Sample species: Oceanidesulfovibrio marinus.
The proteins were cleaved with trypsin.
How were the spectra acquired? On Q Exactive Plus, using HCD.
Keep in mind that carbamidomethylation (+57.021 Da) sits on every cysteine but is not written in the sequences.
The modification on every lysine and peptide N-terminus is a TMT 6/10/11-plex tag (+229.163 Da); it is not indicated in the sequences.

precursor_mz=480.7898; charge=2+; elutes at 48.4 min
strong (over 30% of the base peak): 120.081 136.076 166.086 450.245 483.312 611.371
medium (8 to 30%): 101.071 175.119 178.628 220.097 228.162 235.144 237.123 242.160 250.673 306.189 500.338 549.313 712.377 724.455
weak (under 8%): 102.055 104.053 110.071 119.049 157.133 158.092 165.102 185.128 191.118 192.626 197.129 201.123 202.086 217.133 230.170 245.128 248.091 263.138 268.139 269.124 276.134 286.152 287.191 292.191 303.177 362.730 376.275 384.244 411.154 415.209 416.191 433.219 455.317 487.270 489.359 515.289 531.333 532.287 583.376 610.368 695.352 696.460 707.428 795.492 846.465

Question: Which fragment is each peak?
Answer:
y1 166.09
y2 237.12
b1 287.19
b2 384.24
b3 483.31
b4 611.37
b5 724.46
b6 795.49
b5-NH3 707.43
a3 455.32
a4 583.38
a5 696.46
int LA-CO 157.13
int LA 185.13
int PV 197.13
Imm-Q 101.07
Imm-F 120.08
cleaved tag 230.17

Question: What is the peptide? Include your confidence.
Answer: GPVQLAF
Assignment confidence: 0.99

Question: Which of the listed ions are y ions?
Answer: y1 and y2.

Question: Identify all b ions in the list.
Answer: b1, b2, b3, b4, b5 and b6.

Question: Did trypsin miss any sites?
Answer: None present.